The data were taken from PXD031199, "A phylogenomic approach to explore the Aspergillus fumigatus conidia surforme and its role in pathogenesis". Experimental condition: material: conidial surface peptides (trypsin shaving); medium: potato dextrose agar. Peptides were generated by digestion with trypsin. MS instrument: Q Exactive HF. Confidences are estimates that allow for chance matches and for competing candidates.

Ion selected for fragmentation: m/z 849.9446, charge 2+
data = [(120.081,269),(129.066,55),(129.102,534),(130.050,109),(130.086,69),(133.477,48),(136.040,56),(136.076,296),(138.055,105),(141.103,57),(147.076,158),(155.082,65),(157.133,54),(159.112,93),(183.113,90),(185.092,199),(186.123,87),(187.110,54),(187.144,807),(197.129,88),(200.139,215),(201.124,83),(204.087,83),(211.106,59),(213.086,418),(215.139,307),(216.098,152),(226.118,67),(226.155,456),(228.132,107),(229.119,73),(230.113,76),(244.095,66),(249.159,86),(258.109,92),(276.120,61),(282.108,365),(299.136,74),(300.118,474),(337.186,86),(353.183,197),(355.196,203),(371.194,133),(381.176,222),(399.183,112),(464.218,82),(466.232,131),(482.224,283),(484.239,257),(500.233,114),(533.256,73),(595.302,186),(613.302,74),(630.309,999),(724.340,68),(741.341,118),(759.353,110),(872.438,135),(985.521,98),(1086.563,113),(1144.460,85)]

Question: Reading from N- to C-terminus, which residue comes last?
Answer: Glutamine (Q)

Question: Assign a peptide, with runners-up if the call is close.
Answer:
1. TLPDSVTIIEPKEEQ - almost certain, 99%

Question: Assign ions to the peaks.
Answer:
  147.076 y1 +Q
  276.120 y2 +E
  533.256 y4 +KE
  630.309 y5 +P
  759.353 y6 +E
  872.438 y7 +I
  985.521 y8 +I
  1086.563 y9 +T
  215.139 b2 +TL
  129.066 y1-H2O
  130.050 y1-NH3
  258.109 y2-H2O
  741.341 y6-H2O
  197.129 b2-H2O
  595.302 b6-H2O
  187.144 a2
  282.108 int. PDS-H2O
  300.118 int. PDS
  337.186 int. EPK-H2O
  355.196 int. EPK
  484.239 int. EPKE
  500.233 int. PDSVT